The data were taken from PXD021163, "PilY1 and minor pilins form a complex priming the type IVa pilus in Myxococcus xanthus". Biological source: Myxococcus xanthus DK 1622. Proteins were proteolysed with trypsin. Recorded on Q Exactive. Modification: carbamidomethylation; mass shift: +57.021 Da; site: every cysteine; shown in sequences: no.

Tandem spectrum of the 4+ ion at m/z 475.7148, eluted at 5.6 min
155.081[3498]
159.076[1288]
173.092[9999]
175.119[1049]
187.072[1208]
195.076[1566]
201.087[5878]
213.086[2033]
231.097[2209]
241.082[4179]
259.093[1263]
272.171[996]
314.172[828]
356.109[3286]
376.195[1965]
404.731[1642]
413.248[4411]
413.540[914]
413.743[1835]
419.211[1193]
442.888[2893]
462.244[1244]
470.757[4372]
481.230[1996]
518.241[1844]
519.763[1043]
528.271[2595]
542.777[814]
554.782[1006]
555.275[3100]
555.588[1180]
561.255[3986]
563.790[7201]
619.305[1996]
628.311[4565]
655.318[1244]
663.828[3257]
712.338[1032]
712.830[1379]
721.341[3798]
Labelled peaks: int(DA-CO) 159.076; a2 173.092; y1 175.119; int(DA) 187.072; b2 201.087; int(EE-CO) 231.097; int(EE-H2O) 241.082; int(EE) 259.093; y2 272.171; y8(3+) 314.172; y10(3+) 376.195; y7-NH3(2+) 404.731; y7(2+) 413.248; y11(3+) 419.211; y12(3+) 442.888; y8-NH3(2+) 462.244; y8(2+) 470.757; y13(3+) 481.230; y9(2+) 528.271; y10-H2O(2+) 554.782; y10-NH3(2+) 555.275; y10(2+) 563.790; y11-H2O(2+) 619.305; y11(2+) 628.311; y12-NH3(2+) 655.318; y12(2+) 663.828; y13-H2O(2+) 712.338; y13-NH3(2+) 712.830; y13(2+) 721.341
Candidate sequences:
  AEEEDAEADDSGRPRPR (99%)
Modified residues: none; Precursor mass error: -2.8 ppm; Explained intensity: 78%; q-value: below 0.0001; Protein: Lipoprotein (MXAN_1539, Q1DC33); Measured neutral mass: 1898.830 Da